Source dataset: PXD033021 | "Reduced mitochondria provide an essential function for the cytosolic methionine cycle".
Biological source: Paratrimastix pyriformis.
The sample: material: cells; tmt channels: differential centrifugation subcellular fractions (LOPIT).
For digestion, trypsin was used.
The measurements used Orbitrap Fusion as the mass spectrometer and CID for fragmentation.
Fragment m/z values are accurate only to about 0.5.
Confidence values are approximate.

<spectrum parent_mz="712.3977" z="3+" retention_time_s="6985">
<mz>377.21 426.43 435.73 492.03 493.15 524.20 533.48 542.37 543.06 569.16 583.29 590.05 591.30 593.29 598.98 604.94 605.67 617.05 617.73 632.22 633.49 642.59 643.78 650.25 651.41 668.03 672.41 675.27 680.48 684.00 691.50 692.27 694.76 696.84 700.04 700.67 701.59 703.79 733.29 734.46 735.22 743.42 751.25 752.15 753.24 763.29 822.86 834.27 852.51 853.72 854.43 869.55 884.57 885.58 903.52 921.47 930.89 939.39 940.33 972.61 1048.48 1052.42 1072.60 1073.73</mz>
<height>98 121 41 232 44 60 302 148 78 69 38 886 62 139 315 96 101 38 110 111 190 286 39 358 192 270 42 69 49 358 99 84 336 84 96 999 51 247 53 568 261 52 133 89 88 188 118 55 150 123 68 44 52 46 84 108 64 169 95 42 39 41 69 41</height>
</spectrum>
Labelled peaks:
mz,ion
377.21,y3 +TTR
593.29,y5 +TD
650.25,y6 +G
751.25,y7 +T
852.51,y8 +T
939.39,y9 +S
1052.42,y10 +I
869.55,b7
542.37,b9²⁺ +IT
598.98,b10²⁺ +I
642.59,b11²⁺ +S
743.42,b13²⁺ +TT
822.86,b15²⁺ +GT
632.22,y6-H2O
733.29,y7-H2O
834.27,y8-H2O
533.48,b9-H2O²⁺
590.05,b10-H2O²⁺
684.00,b12-H2O²⁺
734.46,b13-H2O²⁺
492.03,y4 or b8²⁺
633.49,b11-H2O²⁺ or y12²⁺
921.47,b17-H2O²⁺ or y9-H2O
651.41,y6 iso1
940.33,y9 iso1
Proposed peptide: [TMT6plex]-VAPTLSAITISTTGTDTTR (confidence 99%)
Formula: C88[13C]4H160N23[15N]O33
Bond coverage: 9 of 18
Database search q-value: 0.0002
Taxon: Paratrimastix pyriformis
Neutral mass: 2134.171 Da
Residues whose order the peaks leave open: V1-A7, I8-T9, T17-R19